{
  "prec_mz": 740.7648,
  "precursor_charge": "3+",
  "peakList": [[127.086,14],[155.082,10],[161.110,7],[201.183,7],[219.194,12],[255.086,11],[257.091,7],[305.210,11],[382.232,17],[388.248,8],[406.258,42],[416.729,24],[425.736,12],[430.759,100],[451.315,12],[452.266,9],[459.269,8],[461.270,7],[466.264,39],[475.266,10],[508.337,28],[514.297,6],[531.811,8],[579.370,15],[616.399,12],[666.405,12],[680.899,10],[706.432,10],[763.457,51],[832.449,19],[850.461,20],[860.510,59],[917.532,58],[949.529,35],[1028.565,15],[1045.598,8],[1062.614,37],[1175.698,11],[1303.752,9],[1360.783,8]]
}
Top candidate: [+304.2054]-TPLM[+15.9949]SVLLQGPPSAGK[+304.2054]
Match confidence: 0.99
Modified residues: an iTRAQ 8-plex tag on the N-terminus, oxidation on M4 and an iTRAQ 8-plex tag on K16 | Explained intensity: 77% | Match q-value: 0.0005 | Organism: Phaeodactylum tricornutum | Neutral mass: 2219.273 Da | Order not fixed by the main ion series: P2-L3, M4-S5
Assignments: 127.086 = internal GP-CO, 155.082 = internal GP, 305.210 = whole tag, 382.232 = y5^2+, 406.258 = b1, 430.759 = y6^2+, 451.315 = y1, 459.269 = y7^2+, 508.337 = y2, 514.297 = y8-H2O^2+, 579.370 = y3, 616.399 = b3, 666.405 = y4, 763.457 = y5, 832.449 = b5-H2O, 850.461 = b5, 860.510 = y6, 917.532 = y7, 949.529 = b6, 1028.565 = y8-NH3, 1045.598 = y8, 1062.614 = b7, 1175.698 = b8, 1303.752 = b9, 1360.783 = b10

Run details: The sample was taken from Phaeodactylum tricornutum. Recorded for this sample: material: cells. Protein cleavage by trypsin. The measurements were made on LTQ Orbitrap Velos.